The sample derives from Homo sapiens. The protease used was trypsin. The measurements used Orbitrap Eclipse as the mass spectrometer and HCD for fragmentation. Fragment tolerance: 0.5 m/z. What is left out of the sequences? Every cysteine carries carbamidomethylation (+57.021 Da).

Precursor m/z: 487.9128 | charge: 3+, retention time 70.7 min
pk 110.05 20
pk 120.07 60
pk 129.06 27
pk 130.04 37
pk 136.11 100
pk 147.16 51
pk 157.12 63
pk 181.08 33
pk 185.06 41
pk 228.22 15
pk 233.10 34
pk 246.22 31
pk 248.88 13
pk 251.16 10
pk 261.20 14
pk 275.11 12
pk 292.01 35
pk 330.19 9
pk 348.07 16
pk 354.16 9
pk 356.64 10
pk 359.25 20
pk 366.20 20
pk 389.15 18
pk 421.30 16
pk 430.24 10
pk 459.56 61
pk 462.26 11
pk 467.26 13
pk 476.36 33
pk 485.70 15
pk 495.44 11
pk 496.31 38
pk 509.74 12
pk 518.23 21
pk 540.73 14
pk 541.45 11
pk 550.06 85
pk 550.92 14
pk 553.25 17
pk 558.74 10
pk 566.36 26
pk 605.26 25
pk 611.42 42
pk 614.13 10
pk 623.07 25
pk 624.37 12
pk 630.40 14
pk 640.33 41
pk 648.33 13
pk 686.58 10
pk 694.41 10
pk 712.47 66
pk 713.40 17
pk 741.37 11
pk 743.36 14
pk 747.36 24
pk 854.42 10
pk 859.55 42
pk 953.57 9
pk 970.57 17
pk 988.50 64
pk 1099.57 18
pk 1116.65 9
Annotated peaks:
- imm Y, 136.11
- y9²⁺, 550.06
- y6, 712.47
- y1, 147.16
- b2-H2O, 233.10
- y1-H2O, 129.06
- imm H, 110.05
- y8, 970.57
- y6+i, 713.40
- y7²⁺, 421.30
- y8²⁺, 485.70
- y5²⁺, 275.11
- b9²⁺, 558.74
- b2, 251.16
- y6²⁺, 356.64
- y3-NH3, 330.19
Suggested sequence: IHLQEEYDSSLK
Probability: 99%
Error: +1.3 ppm
Bonds covered: 8 of 11
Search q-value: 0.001
Protein match: DPY30 domain-containing protein 2 (DYDC2, Q96IM9)
Precursor neutral mass: 1460.717 Da